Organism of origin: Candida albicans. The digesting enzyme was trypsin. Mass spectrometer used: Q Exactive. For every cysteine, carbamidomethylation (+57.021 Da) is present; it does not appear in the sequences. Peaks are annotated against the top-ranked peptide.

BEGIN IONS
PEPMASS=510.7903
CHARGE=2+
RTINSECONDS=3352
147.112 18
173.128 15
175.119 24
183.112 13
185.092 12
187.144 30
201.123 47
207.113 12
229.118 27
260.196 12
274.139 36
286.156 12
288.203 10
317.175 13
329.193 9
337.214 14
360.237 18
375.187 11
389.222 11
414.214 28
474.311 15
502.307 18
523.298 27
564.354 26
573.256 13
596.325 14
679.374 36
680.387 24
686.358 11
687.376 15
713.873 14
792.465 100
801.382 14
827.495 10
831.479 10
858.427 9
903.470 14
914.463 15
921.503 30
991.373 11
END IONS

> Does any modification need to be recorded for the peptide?
Nope.

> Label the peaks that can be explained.
y1 = 175.119, y2 = 288.203, y4 = 564.354, y5 = 679.374, y6 = 792.465, y7 = 921.503, b2 = 229.118, a2 = 201.123

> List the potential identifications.
VEIDYLLR 99%

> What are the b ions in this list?
b2.